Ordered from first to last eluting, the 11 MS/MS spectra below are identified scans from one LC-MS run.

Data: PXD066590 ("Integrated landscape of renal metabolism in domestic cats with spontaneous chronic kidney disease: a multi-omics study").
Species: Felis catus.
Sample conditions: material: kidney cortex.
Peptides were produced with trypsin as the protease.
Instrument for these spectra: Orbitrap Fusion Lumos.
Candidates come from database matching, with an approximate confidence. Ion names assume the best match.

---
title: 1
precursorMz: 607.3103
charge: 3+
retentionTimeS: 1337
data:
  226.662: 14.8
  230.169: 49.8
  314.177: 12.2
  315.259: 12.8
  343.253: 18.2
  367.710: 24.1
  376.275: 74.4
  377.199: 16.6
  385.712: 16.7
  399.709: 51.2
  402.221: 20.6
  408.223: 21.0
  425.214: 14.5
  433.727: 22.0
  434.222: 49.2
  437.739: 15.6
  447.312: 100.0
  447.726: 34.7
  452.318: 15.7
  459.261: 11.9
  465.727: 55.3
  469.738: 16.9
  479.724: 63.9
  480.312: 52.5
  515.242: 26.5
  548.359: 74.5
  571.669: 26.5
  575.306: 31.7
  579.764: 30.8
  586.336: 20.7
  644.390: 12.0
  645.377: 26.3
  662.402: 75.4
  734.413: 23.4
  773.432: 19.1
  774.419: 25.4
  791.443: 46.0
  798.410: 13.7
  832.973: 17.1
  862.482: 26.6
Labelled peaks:
376.28: y1
447.31: y2
548.36: y3
662.40: y4
791.44: y5
862.48: y6
343.25: b1
480.31: b2
314.18: b3++
798.41: b5
399.71: b5++
479.72: b6++
515.24: b7++
579.76: b8++
644.39: y4-H2O
645.38: y4-NH3
773.43: y5-H2O
774.42: y5-NH3
734.41: b5-CH4SO
315.26: a1
452.32: a2
230.17: cleaved tag
Call: (+229.16)-IHM(+15.99)GNC(+57.02)AENTAK(+229.16) (very strong, 99%)

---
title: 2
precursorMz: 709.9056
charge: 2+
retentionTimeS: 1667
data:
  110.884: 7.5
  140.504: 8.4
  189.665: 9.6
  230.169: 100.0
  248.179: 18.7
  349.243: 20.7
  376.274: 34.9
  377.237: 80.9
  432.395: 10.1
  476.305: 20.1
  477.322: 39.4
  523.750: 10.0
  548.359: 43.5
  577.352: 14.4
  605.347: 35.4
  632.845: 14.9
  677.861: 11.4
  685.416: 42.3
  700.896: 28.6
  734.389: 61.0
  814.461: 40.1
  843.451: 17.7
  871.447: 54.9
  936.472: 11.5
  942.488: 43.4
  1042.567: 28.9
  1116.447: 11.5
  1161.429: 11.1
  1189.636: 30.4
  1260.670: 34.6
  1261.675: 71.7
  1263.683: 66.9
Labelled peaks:
376.27: y1
477.32: y2
548.36: y3
685.42: y4
814.46: y5
1042.57: y7
377.24: b1
476.31: b2
605.35: b3
734.39: b4
871.45: b5
942.49: b6
349.24: a1
577.35: a3
843.45: a5
700.90: p-H2O++
230.17: cleaved tag
Call: (+229.16)-FVEEHATK(+229.16) (very strong, 99%)

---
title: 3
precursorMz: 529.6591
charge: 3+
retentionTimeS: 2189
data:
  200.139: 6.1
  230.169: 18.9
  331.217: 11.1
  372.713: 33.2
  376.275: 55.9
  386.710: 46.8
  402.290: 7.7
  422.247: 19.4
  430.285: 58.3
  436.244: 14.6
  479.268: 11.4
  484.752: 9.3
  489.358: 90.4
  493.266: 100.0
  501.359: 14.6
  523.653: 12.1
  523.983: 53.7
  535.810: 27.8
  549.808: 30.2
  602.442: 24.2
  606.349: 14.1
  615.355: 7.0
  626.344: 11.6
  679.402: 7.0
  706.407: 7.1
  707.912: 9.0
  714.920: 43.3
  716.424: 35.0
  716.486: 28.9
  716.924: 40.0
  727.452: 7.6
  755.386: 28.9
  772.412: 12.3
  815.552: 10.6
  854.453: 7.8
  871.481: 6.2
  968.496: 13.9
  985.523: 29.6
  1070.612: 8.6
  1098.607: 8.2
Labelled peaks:
376.28: y1
489.36: y2
602.44: y3
716.49: y4
815.55: y5
772.41: b4
386.71: b4++
871.48: b5
436.24: b5++
985.52: b6
493.27: b6++
1098.61: b7
549.81: b7++
606.35: b8++
626.34: b3-NH3
755.39: b4-NH3
854.45: b5-NH3
968.50: b6-NH3
484.75: b6-NH3++
1070.61: a7
523.65: p-H2O+++
523.98: p-NH3+++
230.17: cleaved tag
Call: (+229.16)-REQEVNILK(+229.16) (very strong, 99%)

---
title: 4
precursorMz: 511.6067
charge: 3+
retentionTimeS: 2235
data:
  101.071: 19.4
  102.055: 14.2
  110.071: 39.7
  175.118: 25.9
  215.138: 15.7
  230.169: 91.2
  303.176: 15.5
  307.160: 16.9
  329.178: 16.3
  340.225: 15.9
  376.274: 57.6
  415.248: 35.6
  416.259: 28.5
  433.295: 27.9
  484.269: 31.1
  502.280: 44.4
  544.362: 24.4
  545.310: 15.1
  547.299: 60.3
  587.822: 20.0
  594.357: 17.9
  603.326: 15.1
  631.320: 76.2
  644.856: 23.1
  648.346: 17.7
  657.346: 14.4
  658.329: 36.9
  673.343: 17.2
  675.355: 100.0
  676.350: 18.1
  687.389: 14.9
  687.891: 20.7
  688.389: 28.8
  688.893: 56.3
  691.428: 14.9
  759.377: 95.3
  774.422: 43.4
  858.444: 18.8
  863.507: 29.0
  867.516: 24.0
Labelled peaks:
175.12: y1
303.18: y2
416.26: y3
547.30: y4
675.36: y5
774.42: y6
415.25: b2
502.28: b3
631.32: b4
759.38: b5
858.44: b6
658.33: y5-NH3
484.27: b3-H2O
603.33: a4
101.07: imm(Q)
102.06: imm(E)
230.17: cleaved tag
Call: (+229.16)-NASEQVQMLQR (very strong, 99%)

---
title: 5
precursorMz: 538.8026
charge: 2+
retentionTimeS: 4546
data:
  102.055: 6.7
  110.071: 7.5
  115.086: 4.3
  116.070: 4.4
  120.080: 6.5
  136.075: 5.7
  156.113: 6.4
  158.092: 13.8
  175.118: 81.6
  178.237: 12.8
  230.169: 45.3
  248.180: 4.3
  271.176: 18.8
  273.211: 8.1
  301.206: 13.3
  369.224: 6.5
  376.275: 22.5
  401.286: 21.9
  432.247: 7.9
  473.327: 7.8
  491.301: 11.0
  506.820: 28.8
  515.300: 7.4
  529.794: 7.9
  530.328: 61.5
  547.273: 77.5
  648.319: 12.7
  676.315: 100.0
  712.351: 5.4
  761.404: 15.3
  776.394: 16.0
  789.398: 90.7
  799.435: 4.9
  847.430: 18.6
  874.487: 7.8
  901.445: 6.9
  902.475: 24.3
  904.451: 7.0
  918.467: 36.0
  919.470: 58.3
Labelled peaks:
175.12: y1
401.29: y3
530.33: y4
776.39: y6
301.21: b1
432.25: b2
547.27: b3
676.32: b4
789.40: b5
902.48: b6
158.09: y1-NH3
271.18: y2-NH3
273.21: a1
648.32: a4
761.40: a5
874.49: a6
529.79: p-H2O++
102.06: imm(E)
230.17: cleaved tag
Call: (+229.16)-AMDELLR (very strong, 99%)

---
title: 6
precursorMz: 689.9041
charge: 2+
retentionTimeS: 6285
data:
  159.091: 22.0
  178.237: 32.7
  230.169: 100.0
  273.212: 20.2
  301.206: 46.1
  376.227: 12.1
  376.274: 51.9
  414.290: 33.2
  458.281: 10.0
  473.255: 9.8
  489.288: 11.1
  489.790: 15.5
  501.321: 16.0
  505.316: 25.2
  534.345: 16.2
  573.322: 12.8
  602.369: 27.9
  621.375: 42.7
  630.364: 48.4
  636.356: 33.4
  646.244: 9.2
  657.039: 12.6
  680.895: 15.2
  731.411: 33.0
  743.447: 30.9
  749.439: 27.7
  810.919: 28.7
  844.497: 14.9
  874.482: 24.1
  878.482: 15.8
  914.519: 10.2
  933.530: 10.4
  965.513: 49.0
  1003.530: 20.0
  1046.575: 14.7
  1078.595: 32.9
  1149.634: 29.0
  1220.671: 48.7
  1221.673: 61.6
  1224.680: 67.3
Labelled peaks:
376.27: y1
505.32: y2
636.36: y3
749.44: y4
878.48: y5
965.51: y6
1078.60: y7
301.21: b1
414.29: b2
501.32: b3
630.36: b4
743.45: b5
874.48: b6
1003.53: b7
273.21: a1
602.37: a4
680.90: p-H2O++
230.17: cleaved tag
Call: (+229.16)-ALSEIMEK(+229.16) (very strong, 99%)

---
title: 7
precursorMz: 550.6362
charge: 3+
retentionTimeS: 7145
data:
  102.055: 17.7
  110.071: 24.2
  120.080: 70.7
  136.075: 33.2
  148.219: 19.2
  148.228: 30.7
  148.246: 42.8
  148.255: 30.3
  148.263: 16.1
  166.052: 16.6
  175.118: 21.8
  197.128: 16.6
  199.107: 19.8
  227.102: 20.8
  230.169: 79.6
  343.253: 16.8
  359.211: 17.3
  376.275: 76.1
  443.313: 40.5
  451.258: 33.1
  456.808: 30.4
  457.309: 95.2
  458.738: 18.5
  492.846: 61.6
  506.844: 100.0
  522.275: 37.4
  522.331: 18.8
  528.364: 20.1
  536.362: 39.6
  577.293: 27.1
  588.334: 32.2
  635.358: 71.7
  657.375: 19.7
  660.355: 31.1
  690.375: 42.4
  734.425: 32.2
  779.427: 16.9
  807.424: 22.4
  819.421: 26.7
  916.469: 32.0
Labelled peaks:
175.12: y1
577.29: y5
690.38: y6
819.42: y7
916.47: y8
458.74: y8++
359.21: b1
522.28: b2
635.36: b3
734.43: b4
102.06: imm(E)
136.08: imm(Y)
230.17: cleaved tag
Call: (+229.16)-EYLVPELSSEVR (very strong, 99%)

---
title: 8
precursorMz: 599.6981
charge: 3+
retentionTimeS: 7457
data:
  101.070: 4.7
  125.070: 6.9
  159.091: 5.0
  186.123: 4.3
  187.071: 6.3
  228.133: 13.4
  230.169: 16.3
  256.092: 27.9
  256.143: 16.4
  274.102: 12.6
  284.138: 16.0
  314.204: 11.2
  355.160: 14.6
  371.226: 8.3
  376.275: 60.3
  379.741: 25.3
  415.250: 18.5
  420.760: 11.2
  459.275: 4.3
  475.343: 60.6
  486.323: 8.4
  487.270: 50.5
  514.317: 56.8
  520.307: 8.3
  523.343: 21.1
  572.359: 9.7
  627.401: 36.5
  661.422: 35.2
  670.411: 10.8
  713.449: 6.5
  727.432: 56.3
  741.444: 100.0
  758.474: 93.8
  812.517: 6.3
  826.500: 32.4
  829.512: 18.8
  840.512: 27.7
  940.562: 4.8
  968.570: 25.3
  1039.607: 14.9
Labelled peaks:
376.28: y1
475.34: y2
661.42: y3
758.47: y4
379.74: y4++
829.51: y5
415.25: b2
514.32: b3
627.40: b4
741.44: b5
840.51: b6
968.57: b7
1039.61: b8
371.23: y4-NH3++
520.31: y7-NH3++
486.32: a3
713.45: a5
812.52: a6
228.13: int. QV
256.14: int. PW-CO
284.14: int. PW
101.07: imm(Q)
159.09: imm(W)
230.17: cleaved tag
Call: (+229.16)-GQVLNVQAPWVK(+229.16) (very strong, 99%)

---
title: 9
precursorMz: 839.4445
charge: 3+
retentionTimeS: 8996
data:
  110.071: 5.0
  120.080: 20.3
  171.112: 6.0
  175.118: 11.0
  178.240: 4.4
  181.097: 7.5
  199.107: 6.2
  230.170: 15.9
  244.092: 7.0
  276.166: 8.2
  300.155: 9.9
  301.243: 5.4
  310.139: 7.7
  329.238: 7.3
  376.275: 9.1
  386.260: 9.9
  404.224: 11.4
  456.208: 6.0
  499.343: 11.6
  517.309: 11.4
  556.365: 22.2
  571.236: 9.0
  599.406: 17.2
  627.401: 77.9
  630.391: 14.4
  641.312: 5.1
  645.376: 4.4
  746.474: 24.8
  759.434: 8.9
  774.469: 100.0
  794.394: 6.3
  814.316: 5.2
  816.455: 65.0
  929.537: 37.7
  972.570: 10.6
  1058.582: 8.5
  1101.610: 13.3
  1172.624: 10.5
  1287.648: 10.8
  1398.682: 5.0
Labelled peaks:
175.12: y1
276.17: y2
404.22: y3
517.31: y4
630.39: y5
759.43: y6
816.46: y7
929.54: y8
1058.58: y9
1172.62: y10
1287.65: y11
329.24: b1
386.26: b2
499.34: b3
556.37: b4
627.40: b5
774.47: b6
972.57: b8
1101.61: b9
1398.68: y12-NH3
301.24: a1
599.41: a5
746.47: a6
171.11: int. GI
181.10: int. PT-H2O
199.11: int. PT
244.09: int. QD
300.16: int. EIG
456.21: int. PTEQ
571.24: int. PTEQD
120.08: imm(F)
230.17: cleaved tag
Call: (+229.16)-VGIGAFPTEQDNEIGELLQTR (very strong, 99%)

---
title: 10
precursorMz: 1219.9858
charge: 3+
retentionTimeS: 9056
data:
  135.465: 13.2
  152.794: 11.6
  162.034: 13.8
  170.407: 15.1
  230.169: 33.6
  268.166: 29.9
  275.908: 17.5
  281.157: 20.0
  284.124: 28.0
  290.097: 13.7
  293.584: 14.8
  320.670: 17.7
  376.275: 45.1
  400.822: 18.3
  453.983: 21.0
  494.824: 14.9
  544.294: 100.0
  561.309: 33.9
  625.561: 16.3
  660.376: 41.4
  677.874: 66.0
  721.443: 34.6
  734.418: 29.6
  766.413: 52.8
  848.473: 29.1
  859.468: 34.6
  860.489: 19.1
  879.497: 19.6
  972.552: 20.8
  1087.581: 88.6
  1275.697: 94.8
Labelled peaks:
376.28: y1
766.41: y5
879.50: y6
1275.70: y10
561.31: b3
281.16: b3++
660.38: b4
859.47: b6
972.55: b7
1087.58: b8
544.29: b8++
677.87: b11++
734.42: b12++
848.47: b14++
268.17: int. PLG
284.12: int. PAD
290.10: int. DSS
230.17: cleaved tag
Call: (+229.16)-GHHVAQLDPLGILDADLDSSVPADIISSTDK(+229.16) (strong, 90%)

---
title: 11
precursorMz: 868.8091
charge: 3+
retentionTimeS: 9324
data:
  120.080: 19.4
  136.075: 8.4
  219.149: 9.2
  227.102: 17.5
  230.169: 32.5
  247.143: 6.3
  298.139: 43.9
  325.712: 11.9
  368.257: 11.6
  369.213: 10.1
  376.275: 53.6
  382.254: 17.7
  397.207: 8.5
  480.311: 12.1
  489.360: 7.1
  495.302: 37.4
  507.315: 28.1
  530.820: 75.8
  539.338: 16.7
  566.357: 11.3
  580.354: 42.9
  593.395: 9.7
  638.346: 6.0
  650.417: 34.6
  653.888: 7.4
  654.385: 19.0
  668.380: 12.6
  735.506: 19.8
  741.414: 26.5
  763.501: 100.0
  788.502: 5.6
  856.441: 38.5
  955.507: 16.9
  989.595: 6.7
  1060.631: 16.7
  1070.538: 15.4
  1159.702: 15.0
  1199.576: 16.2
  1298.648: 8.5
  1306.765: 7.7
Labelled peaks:
376.28: y1
507.32: y2
654.39: y3
741.41: y4
856.44: y5
955.51: y6
1070.54: y7
1199.58: y8
1298.65: y9
480.31: b2
593.40: b3
650.42: b4
325.71: b4++
763.50: b5
382.25: b5++
989.60: b7
495.30: b7++
1060.63: b8
530.82: b8++
1159.70: b9
580.35: b9++
1306.77: b10
653.89: b10++
735.51: a5
219.15: int. VF-CO
227.10: int. PE
247.14: int. VF
298.14: int. PEA
397.21: int. GIPE
120.08: imm(F)
230.17: cleaved tag
Call: (+229.16)-LHLGIPEAVFVEDVDSFMK(+229.16) (very strong, 99%)